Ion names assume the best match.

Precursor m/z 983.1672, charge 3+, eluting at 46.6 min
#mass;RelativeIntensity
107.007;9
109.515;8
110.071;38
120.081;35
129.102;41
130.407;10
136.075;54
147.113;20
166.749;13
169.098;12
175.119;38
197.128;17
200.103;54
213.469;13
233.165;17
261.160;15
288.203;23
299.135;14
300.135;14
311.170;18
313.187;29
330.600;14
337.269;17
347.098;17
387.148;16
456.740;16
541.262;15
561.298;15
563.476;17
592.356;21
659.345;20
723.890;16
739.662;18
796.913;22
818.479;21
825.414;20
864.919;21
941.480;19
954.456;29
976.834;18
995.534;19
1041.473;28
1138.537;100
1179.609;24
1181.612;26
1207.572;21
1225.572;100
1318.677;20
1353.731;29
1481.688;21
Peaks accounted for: 110.071 imm. H | 136.075 imm. Y | 175.119 y1 | 200.103 b2 | 288.203 y2 | 313.187 b3 | 561.298 y5 | 723.890 b14++ | 796.913 b15-NH3++ | 825.414 y7 | 954.456 y8 | 1041.473 y9 | 1138.537 y10 | 1207.572 y11-H2O | 1225.572 y11
Interpretation: AQLVGIGHVNQLDTYLSPSEYTGSELR
Assignment confidence: fairly high
Mods: none
Calculated mass: 2946.4723 Da
Precursor error: +2.5 ppm
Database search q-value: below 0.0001
Neutral mass: 2946.480 Da
Order not fixed by the main ion series: A1-Q2, V4-T14, Y15-L16, Y21-T22, G23-E25

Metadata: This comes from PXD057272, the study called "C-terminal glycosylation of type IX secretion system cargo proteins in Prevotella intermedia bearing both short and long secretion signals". Sample origin: Prevotella intermedia ATCC 25611 = DSM 20706. Anaerobic culture 24 h; membrane, vesicle and culture fluid fractions; partial TFMS deglycosylation; SDS-PAGE into 12 gel segments, in-gel trypsin digestion; nanoLC-MS/MS on Orbitrap Fusion Lumos with FAIMS (-25/-45 V), HCD and targeted CID. The sample: strain: ATCC 25611; medium: brain-heart infusion and tryptic soy broth with hemin, vitamin K and cysteine; time: 24 h growth. Protease used: trypsin. Mass spectrometer: Orbitrap Fusion Lumos.